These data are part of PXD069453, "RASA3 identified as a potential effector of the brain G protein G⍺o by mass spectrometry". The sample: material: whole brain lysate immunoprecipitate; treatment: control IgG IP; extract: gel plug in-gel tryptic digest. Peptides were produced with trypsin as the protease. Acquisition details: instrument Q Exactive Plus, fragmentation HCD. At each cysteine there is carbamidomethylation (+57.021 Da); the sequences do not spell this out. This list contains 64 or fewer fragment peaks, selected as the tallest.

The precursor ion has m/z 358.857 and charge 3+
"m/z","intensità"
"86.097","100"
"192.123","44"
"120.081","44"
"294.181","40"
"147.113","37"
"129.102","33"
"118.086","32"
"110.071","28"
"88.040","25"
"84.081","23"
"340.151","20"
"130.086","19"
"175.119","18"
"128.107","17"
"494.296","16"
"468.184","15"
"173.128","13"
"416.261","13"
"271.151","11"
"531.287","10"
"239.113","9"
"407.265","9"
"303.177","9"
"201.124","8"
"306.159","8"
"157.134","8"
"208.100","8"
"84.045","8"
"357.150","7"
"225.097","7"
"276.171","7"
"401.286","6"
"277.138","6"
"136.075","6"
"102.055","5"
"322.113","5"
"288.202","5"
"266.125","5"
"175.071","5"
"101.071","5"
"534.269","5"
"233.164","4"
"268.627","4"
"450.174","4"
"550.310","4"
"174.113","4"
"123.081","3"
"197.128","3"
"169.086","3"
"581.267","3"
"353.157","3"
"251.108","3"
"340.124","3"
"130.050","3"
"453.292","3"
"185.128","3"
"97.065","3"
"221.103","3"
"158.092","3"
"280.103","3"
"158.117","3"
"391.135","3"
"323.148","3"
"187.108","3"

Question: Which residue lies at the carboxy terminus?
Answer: Residue: lysine (K).

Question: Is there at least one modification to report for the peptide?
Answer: No, none to report.

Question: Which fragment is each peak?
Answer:
147.113: y1 +K
294.181: y2 +F
407.265: y3 +I
494.296: y4 +S
340.124: b3 +DSH
468.184: b4 +Q
581.267: b5 +I
129.102: y1-H2O
130.086: y1-NH3
276.171: y2-H2O
322.113: b3-H2O
450.174: b4-H2O
88.040: a1
175.071: a2
173.128: IS-CO internal
201.124: IS internal
225.097: SH internal
266.125: HQ internal
353.157: SHQ internal
84.045: immonium Q-NH3
84.081: immonium K-NH3
86.097: immonium L/I
101.071: immonium Q
110.071: immonium H
120.081: immonium F

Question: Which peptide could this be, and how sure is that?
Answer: DSHQISIFK, almost certain

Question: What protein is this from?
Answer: Unconventional myosin-Vb (Myo5b, P21271), residues 319 to 327.

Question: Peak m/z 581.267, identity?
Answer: Identity of m/z 581.267: b5 - the first 5 residues (DSHQI), charge 1+.